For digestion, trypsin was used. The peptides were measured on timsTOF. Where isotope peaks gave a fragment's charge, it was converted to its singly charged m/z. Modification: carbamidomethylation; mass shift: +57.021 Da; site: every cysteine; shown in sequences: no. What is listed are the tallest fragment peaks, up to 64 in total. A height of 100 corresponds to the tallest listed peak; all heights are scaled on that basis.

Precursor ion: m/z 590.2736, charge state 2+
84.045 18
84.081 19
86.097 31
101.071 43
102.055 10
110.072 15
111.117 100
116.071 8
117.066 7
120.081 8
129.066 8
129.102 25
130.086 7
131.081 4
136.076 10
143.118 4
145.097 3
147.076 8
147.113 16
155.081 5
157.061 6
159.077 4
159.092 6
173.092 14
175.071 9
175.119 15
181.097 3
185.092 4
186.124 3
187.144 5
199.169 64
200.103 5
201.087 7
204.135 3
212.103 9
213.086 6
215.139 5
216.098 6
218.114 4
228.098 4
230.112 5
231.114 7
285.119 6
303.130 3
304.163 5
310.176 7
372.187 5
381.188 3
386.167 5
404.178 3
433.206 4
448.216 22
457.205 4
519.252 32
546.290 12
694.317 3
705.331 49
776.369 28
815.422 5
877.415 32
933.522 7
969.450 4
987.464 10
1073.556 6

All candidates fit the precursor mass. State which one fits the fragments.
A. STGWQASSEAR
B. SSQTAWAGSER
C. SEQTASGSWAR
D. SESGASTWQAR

B: SSQTAWAGSER.

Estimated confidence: very strong
Fragment matches: y_6 = 705.331; immonium Q = 101.071; y_5 = 519.252; y_8 = 877.415; y_7 = 776.369; y_4 = 448.216; immonium E-H2O = 84.045; y_1 = 175.119; y_9-H2O = 987.464; immonium E = 102.055; b_2 = 175.071; a_2 = 147.076; b_2-H2O = 157.061; internal AGS = 216.098; immonium W = 159.092; b_3-H2O = 285.119; b_4-H2O = 386.167; y_2 = 304.163; b_5-H2O = 457.205; b_3 = 303.130; b_4 = 404.178